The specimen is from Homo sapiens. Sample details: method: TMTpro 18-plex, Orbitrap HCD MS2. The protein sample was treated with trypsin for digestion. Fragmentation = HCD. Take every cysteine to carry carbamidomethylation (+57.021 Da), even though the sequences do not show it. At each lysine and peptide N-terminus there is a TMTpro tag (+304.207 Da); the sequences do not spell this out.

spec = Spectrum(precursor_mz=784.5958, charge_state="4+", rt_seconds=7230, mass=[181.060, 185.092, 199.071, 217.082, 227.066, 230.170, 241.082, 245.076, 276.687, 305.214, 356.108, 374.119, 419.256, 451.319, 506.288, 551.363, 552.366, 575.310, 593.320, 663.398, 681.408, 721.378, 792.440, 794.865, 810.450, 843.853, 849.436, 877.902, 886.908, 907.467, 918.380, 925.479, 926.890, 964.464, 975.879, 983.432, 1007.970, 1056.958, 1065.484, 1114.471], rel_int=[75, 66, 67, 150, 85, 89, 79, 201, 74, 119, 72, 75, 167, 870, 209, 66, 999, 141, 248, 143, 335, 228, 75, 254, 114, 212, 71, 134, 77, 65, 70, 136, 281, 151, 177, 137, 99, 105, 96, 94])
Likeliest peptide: NSSQQDNSS[+79.9663]RES[+79.9663]PSLEDEETK (0.45); NSSQQDNS[+79.9663]SRES[+79.9663]PSLEDEETK (0.40); NSSQQDNS[+79.9663]S[+79.9663]RESPSLEDEETK (0.10)
From protein: Remodeling and spacing factor 1 (RSF1, Q96T23) | Taxon: Homo sapiens
Peak labels under the best match:
| m/z | ion |
|---|---|
| 185.09 | int. PS |
| 217.08 | int. ED-CO |
| 227.07 | int. ED-H2O |
| 245.08 | int. ED |
| 276.69 | y2++ |
| 305.21 | cleaved tag |
| 356.11 | int. EDE-H2O |
| 374.12 | int. EDE |
| 419.26 | b1 |
| 451.32 | y1 |
| 506.29 | b2 |
| 552.37 | y2 |
| 575.31 | b3-H2O |
| 593.32 | b3 |
| 663.40 | y3-H2O |
| 681.41 | y3 |
| 721.38 | b4 |
| 792.44 | y4-H2O |
| 810.45 | y4 |
| 843.85 | b12-H3PO4++ |
| 849.44 | b5 |
| 907.47 | y5-H2O |
| 925.48 | y5 |
| 964.46 | b6 |
| 975.88 | b14-H2O++ |
| 1056.96 | b16-H3PO4++ |
| 1114.47 | b17-H3PO4++ |